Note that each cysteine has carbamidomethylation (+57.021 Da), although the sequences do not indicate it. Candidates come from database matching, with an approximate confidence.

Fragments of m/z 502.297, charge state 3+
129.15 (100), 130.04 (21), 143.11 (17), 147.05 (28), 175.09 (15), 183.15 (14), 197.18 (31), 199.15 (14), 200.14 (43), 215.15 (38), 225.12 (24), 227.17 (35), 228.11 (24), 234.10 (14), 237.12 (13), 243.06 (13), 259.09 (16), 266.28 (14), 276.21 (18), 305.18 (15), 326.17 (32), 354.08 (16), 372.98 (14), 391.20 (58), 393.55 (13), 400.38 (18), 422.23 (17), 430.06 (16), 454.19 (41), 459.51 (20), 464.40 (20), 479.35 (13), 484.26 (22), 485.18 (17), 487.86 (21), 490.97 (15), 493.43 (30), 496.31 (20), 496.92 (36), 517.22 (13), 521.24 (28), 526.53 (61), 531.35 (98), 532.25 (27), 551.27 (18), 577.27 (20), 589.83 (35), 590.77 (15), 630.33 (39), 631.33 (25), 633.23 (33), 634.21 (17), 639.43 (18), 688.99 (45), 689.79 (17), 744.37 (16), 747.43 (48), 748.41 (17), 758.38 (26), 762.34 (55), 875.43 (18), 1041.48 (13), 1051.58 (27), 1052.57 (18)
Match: KPEVPPVKVPEASK (almost certain)
PTMs: none
Theoretical neutral mass: 1503.8661 Da
Share of listed intensity explained: 42%
Species: Homo sapiens
Observed mass: 1503.869 Da
Order not fixed by the main ion series: P2-V4, P6-V7, P10-E11
Peak annotations: 129.15 y1-H2O | 147.05 y1 | 234.10 y2 | 266.28 y5++ | 276.21 b5++ | 305.18 y3 | 454.19 b4 | 487.86 b9++ | 496.31 precursor-H2O+++ | 526.53 y10++ | 531.35 y5 | 532.25 y5 M+1 | 551.27 b5 | 630.33 y6 | 688.99 y13++ | 747.43 b7 | 748.41 b7 M+1 | 758.38 y7 | 875.43 b8 | 1051.58 y10 | 1052.57 y10 M+1

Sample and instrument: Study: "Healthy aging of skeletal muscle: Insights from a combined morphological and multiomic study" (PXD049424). Organism of origin: Homo sapiens. Conditions of this sample: material: skeletal muscle biopsy; clinical group: healthy (no neuromuscular disorder); extract: whole tissue protein lysate, tryptic digest. Protein cleavage by trypsin. Peptides were fragmented with HCD and the spectra were recorded on Orbitrap Fusion Lumos. Fragment m/z values are accurate only to about 0.5.